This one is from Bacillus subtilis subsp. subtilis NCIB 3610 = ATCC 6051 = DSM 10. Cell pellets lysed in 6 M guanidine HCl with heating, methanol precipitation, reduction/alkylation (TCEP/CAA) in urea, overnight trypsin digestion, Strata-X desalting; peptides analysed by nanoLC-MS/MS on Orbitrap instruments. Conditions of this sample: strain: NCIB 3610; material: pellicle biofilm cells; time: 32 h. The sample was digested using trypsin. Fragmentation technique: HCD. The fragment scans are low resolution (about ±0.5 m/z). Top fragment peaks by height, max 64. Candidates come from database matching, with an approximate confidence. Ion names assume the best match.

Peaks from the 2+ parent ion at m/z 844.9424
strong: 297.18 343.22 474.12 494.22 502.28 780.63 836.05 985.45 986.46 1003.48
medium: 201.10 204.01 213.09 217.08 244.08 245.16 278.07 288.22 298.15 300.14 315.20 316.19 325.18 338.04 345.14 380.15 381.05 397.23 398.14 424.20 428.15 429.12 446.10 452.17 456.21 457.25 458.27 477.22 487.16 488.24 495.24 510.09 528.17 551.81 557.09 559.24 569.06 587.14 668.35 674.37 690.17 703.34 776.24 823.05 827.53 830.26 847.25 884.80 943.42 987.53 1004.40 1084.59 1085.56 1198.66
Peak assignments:
y2 +YR	338.04
y3 +R	494.22
y8	1003.48
y8++	502.28
y9++ +V	551.81
y14++	780.63
b3 +EGG	244.08
b4 +V	343.22
b5 +M	474.12
b6 +I	587.14
y3-NH3	477.22
y8-NH3	986.46
y9-NH3	1085.56
b4-H2O	325.18
b5-H2O	456.21
b7-H2O	668.35
a4	315.20
a5	446.10
a6	559.24
prec-H2O++	836.05
b5-H2O isotope	457.25
y3 isotope	495.24
y8-NH3 isotope	987.53
y8 isotope	1004.40
Top hit: EGGVMIVPLSPDRYR
Confidence: 0.99
Modifications: none
Calculated mass: 1687.8716 Da
Error: -0.8 ppm
Share of listed intensity explained: 59%
Cleavages seen: 8 of 14
Protein match: Uncharacterized aromatic compound monooxygenase YhjG (yhjG, O07561)
Organism: Bacillus subtilis
Order not shown by the fragments: P8-D12, Y14-R15